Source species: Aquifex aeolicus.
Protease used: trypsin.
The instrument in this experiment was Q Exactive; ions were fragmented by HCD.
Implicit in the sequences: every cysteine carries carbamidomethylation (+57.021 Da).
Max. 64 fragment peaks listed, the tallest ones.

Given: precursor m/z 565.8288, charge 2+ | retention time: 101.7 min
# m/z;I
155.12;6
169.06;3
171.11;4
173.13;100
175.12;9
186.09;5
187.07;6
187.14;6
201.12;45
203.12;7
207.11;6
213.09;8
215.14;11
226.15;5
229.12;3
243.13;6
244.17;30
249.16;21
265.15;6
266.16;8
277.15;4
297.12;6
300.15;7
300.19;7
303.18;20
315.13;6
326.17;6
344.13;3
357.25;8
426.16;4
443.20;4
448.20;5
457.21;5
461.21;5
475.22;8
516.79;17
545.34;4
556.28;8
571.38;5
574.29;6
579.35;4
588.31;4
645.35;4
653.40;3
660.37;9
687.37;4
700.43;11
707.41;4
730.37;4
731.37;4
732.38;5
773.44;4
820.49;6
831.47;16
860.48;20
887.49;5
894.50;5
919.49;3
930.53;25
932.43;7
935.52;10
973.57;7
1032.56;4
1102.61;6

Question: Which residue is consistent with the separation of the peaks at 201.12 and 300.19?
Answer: Difference 99.07, in line with valine (V) (residue mass 99.07).

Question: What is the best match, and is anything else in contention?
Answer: TVVMETIIPK
Confidence in the match: confident

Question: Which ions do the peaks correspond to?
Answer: y2 +PK (244.17) | y3 +I (357.25) | y5 +TI (571.38) | y6 +E (700.43) | y7 +M (831.47) | y8 +V (930.53) | b2 +TV (201.12) | b3 +V (300.19) | b8 (887.49) | y2-H2O (226.15) | a2 (173.13) | int(TI-CO) (187.14) | int(TI) (215.14) | int(VMET) (461.21) | int(METI) (475.22)

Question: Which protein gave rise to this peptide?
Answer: ATPase dynein-related AAA domain-containing protein (aq_2011, O67811), residues 910 to 919.

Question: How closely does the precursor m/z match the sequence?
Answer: Compared with the calculated m/z (565.8281), the error amounts to +1.2 ppm.